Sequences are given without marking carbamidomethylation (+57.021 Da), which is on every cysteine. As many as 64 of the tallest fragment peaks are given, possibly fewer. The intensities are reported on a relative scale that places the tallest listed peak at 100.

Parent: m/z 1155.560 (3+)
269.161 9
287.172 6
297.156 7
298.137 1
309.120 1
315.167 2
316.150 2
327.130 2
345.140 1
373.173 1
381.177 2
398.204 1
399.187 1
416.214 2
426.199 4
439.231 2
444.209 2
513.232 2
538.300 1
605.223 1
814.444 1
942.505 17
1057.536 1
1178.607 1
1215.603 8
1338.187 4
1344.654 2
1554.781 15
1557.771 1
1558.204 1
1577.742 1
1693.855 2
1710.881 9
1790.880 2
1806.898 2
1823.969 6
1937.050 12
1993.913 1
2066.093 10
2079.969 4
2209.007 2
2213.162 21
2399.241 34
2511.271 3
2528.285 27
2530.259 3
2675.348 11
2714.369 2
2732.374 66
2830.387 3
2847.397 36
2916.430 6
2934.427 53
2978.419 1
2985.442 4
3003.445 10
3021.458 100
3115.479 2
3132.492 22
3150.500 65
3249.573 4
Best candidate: AGSVESSDGFEWFELLRPLEGTDQYLVYTR (confident, 99%)
Chemical formula: C157H230N38O51
Monoisotopic mass: 3463.6572 Da
Explained intensity: 93%
Cleavages seen: 22 of 29
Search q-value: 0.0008
Species: Streptomyces rimosus
Neutral mass: 3463.658 Da
Peak labels:
mz,ion
439.231,y3+
538.300,y4+
814.444,y6+
942.505,y7+
1057.536,y8+
1215.603,y10+
1344.654,y11+
1554.781,y13+
1710.881,y14+
1823.969,y15+
1937.050,y16+
2066.093,y17+
2213.162,y18+
2399.241,y19+
2528.285,y20+
2675.348,y21+
1338.187,y21++
2732.374,y22+
2847.397,y23+
2934.427,y24+
3021.458,y25+
3150.500,y26+
3249.573,y27+
315.167,b4+
444.209,b5+
1693.855,y14-NH3+
2511.271,y20-NH3+
2714.369,y22-H2O+
2830.387,y23-NH3+
2916.430,y24-H2O+
3003.445,y25-H2O+
3132.492,y26-H2O+
297.156,b4-H2O+
426.199,b5-H2O+
513.232,b6-H2O+
287.172,a4+
416.214,a5+
316.150,internal SVE
327.130,internal TDQ-H2O
345.140,internal TDQ
373.173,internal GSVE

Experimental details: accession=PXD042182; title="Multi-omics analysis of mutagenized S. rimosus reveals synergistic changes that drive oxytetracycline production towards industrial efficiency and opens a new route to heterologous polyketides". Sample from Streptomyces rimosus subsp. rimosus. Sample conditions: material: cells. The proteins had been digested by trypsin. Acquisition instrument: Q Exactive HF. Peaks come from MaxQuant's processed lists, in which most multiply charged fragments are given as 1+.